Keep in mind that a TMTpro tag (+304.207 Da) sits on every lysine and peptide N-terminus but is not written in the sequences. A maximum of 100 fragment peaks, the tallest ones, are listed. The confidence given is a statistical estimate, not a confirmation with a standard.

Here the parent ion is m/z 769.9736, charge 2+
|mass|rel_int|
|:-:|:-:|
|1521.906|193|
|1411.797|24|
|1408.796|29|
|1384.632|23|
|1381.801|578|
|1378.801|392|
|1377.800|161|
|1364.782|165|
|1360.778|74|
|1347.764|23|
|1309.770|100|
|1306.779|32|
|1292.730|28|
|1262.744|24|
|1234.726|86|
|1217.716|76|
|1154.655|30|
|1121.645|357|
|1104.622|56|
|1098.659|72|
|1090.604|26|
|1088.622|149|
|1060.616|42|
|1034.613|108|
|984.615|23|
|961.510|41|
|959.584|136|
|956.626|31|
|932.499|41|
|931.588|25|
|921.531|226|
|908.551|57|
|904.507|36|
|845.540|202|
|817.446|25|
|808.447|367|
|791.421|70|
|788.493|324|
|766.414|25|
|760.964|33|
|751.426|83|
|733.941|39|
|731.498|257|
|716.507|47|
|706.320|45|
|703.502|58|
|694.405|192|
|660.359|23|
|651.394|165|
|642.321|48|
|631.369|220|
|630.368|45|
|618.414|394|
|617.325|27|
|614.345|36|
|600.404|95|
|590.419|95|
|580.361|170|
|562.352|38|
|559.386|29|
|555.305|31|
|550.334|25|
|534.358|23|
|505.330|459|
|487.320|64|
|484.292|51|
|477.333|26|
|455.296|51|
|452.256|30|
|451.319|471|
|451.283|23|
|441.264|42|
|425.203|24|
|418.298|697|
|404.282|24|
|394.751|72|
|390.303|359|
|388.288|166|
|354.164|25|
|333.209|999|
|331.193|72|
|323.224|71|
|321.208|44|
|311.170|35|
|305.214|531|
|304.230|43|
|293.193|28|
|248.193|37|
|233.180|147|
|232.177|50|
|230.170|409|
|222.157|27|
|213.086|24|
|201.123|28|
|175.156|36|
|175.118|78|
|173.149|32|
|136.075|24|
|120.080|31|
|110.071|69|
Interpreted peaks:
  451.319 y_1
  580.361 y_2
  694.405 y_3
  808.447 y_4
  921.531 y_5
  1034.613 y_6
  1121.645 y_7
  418.298 b_1
  505.330 b_2
  618.414 b_3
  731.498 b_4
  845.540 b_5
  959.584 b_6
  1088.622 b_7
  562.352 y_2-18
  791.421 y_4-17
  904.507 y_5-17
  1104.622 y_7-17
  487.320 b_2-18
  600.404 b_3-18
  390.303 a_1
  477.333 a_2
  590.419 a_3
  703.502 a_4
  931.588 a_6
  760.964 precursor-18^2
  201.123 int SL
  305.214 intact tag
Best candidate: ISLLNNEK (confident, 99%)
Mods: only the fixed ones
Molecular formula: C56[13C]14H121N13[15N]4O20
Theoretical neutral mass: 1537.9325 Da
Intensity explained: 47%

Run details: The sample is from Mus musculus. Sample details: strain: C57BL/6J; genotype: wild type; mixed in run: ages 6, 15, 24 and 30 months. Cleaved with trypsin. Source instrument: Orbitrap Fusion Lumos.